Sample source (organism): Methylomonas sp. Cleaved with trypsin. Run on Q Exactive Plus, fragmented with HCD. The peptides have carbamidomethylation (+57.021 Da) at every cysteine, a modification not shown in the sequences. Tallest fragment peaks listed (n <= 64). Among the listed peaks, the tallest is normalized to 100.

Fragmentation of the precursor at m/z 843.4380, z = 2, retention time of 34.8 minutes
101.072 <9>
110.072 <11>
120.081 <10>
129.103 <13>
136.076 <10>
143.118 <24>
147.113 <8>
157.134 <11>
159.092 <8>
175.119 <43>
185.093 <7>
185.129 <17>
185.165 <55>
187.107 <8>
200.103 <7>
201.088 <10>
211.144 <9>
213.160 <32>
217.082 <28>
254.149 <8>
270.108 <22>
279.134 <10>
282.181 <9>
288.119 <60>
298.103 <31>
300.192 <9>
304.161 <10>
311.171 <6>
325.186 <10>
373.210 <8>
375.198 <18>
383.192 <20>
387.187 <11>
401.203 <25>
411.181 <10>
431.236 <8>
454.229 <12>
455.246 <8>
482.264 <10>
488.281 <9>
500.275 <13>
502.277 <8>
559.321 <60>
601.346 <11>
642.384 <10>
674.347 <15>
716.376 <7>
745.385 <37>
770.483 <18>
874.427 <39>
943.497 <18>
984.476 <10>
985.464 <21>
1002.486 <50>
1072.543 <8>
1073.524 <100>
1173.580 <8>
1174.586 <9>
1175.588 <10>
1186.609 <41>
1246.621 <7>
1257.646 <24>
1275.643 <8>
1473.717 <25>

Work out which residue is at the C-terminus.
Arginine, i.e. R.

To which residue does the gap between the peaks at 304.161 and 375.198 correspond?
The observed gap, 71.037, agrees with the residue mass of alanine (A), 71.037.

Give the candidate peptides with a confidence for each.
LVSEALAQEADALAER
Confidence in the match: very strong

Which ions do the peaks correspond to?
1073.524 -> y10, 559.321 -> y5, 288.119 -> int SEA, 185.165 -> a2, 1002.486 -> y9, 175.119 -> y1, 1186.609 -> y11, 874.427 -> y8, 745.385 -> y7, 213.160 -> b2, 217.082 -> int SE, 1473.717 -> y14, 401.203 -> int SEAL, 1257.646 -> y12, 270.108 -> int SEA-H2O, 985.464 -> y9-NH3, 375.198 -> y3, 185.129 -> int AL, 674.347 -> y6, 500.275 -> b5, 387.187 -> int VSEA, 157.134 -> int AL-CO, 482.264 -> b5-H2O, 201.088 -> int EA, 304.161 -> y2, 984.476 -> y9-H2O, 101.072 -> imm(Q), 488.281 -> y4, 300.192 -> b3, 282.181 -> b3-H2O, 187.107 -> int VS, 200.103 -> int AQ